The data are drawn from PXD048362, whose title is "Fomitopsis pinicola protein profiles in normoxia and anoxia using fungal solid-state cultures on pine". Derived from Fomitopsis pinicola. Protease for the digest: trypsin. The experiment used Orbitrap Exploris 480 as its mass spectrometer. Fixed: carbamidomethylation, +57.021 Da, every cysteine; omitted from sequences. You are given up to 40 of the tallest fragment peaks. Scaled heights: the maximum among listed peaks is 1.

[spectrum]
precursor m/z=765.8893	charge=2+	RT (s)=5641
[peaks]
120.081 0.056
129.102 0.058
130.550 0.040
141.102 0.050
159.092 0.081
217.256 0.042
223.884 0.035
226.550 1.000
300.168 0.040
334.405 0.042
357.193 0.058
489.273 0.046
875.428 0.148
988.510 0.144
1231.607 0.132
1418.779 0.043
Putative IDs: {"IWGWLGDVDISGGR": 0.90}
Theoretical neutral mass: 1529.7627 Da
Intensity explained: 32%
Cleavages seen: 5 of 13
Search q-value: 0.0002
Observed mass: 1529.764 Da
Residues whose order the peaks leave open: I1-W2, G6-D9, I10-R14
Ions assigned: 489.273: y5 | 875.428: y9 | 988.510: y10 | 1231.607: y12 | 300.168: b2 | 357.193: b3 | 159.092: immonium W